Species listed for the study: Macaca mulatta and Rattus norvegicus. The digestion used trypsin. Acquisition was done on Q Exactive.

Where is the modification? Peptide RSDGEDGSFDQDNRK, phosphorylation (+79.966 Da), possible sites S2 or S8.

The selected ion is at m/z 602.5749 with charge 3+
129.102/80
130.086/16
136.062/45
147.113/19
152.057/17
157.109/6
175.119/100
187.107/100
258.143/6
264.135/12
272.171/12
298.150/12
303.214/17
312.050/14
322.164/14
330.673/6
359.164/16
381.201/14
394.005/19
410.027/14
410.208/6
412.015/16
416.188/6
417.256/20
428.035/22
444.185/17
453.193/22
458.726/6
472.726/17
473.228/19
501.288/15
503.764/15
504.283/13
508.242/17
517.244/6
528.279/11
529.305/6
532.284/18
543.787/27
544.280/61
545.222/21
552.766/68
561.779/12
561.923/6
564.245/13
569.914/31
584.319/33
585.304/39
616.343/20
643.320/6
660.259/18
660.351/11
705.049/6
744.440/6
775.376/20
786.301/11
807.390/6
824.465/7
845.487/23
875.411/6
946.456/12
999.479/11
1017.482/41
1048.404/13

The modified site is S8, giving RSDGEDGS(+79.97)FDQDNRK. Checked against b(3) at 359.164, b(5) at 545.222 and b(6) at 660.259: S8 fits, no fit for S2.

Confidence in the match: 0.99
Peaks accounted for: 129.102 = y(1)-H2O, 130.086 = y(1)-NH3, 147.113 = y(1), 303.214 = y(2), 322.164 = y(5)-NH3^2, 330.673 = y(5)^2, 359.164 = b(3), 416.188 = b(4), 417.256 = y(3), 532.284 = y(4), 545.222 = b(5), 569.914 = prec-H3PO4^3, 643.320 = y(5)-NH3, 660.259 = b(6), 660.351 = y(5), 775.376 = y(6), 786.301 = b(8)-H3PO4, 1048.404 = b(10)-H3PO4